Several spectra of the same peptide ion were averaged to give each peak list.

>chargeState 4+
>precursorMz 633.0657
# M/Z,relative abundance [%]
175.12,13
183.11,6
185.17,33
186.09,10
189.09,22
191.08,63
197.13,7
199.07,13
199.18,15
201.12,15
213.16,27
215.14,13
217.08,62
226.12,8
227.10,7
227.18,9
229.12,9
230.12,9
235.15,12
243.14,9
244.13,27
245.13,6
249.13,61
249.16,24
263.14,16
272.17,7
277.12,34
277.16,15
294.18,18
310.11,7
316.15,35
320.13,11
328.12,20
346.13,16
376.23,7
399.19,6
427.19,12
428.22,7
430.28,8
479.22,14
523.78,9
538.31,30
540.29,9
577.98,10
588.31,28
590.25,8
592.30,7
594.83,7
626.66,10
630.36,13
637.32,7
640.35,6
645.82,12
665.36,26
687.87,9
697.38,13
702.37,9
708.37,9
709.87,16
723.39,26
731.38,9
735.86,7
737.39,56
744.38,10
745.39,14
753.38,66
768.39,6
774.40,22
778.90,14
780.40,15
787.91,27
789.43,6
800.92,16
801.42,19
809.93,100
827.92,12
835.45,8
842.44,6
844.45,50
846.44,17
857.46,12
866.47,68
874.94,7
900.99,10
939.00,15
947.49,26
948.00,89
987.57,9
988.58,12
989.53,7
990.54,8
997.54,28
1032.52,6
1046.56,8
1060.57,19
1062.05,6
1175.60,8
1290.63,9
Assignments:
- y(14)++, 809.93
- y(16)++, 948.00
- y(15)++, 866.47
- y(13)++, 753.38
- b(1), 191.08
- internal ES, 217.08
- y(19)+++, 737.39
- internal SEV, 316.15
- y(4), 538.31
- y(10)++, 588.31
- y(17)++, 997.54
- internal KD, 244.13
- y(17)+++, 665.36
- internal ES-CO, 189.09
- internal ESE-H2O, 328.12
- y(14)-NH3++, 801.42
- y(2), 294.18
- internal VY, 263.14
- internal ESE, 346.13
- y(14)-H2O++, 800.92
- y(12)++, 709.87
- internal IL-CO, 199.18
- internal LS, 201.12
- y(20)+++, 780.40
- y(16)-H2O++, 939.00
- y(2)-NH3, 277.16
- internal SEVY, 479.22
- internal ES-H2O, 199.07
- y(11)++, 645.82
- internal VY-CO, 235.15
- y(15)-H2O++, 857.46
- b(2), 320.13
- y(13)-H2O++, 744.38
- y(15)+++, 577.98
- y(14)+++, 540.29
- internal EV, 229.12
- y(18)+++, 708.37
- internal IL, 227.18
- y(11), 1290.63
- y(9)++, 523.78
- y(10), 1175.60
- y(9), 1046.56
- y(8) isotope, 990.54
- internal VYI, 376.23
- y(8), 989.53
- internal PF, 245.13
- y(18)++, 1062.05
- internal LS-H2O, 183.11
Proposed peptides:
* [Carbamyl]-FESEVYILSKDEGGRHTPFFK, almost certain
PTMs: carbamylation on the N-terminus; Formula: C116H169N29O35; Theoretical neutral mass: 2528.2336 Da; Order not shown by the fragments: G14-T17, P18-F19, F20-K21

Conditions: Species of origin: Escherichia coli. MS2 fragmentation method: HCD.